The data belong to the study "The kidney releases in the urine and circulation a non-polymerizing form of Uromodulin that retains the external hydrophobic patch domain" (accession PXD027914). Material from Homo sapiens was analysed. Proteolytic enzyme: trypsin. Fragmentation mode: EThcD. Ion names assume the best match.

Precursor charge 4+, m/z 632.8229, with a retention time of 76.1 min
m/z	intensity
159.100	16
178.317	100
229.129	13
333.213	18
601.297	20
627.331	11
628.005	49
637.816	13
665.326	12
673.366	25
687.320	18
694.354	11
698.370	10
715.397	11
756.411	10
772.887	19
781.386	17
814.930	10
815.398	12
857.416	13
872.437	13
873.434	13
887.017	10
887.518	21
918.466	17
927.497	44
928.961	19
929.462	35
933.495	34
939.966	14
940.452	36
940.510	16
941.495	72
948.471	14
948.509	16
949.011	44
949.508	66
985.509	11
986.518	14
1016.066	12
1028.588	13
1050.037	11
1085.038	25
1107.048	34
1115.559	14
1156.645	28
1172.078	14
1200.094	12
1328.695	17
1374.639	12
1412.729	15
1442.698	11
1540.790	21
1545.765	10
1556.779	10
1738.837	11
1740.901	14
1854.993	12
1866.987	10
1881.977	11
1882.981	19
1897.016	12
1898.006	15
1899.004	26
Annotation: 159.100 z(3)++, 333.213 y(3), 601.297 z(10)++, 637.816 y(11)++, 673.366 c(6), 687.320 z(12)++, 694.354 z(6), 772.887 c(14)++, 781.386 z(20)+++, 815.398 z(14)++, 857.416 z(7), 873.434 y(7), 918.466 c(16)++, 928.961 z(16)++, 929.462 z(16)++ iso1, 985.509 z(8), 986.518 z(8)+H, 1028.588 c(9), 1107.048 c(19)++, 1115.559 z(9)+H, 1156.645 c(10), 1200.094 c(21)++, 1328.695 c(12), 1374.639 z(12)+H
Likeliest peptide: GLEWVANIKQDGSEKYYVDSVK
Conf.: 0.99
Calculated monoisotopic mass: 2527.2595 Da; Precursor mass error: +1.2 ppm; Share of listed intensity explained: 32%; Bond coverage: 12 of 21; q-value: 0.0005; Protein match: Immunoglobulin heavy variable 3-7 (IGHV3-7, P01780); Protein's organism: Homo sapiens; Neutral mass: 2527.262 Da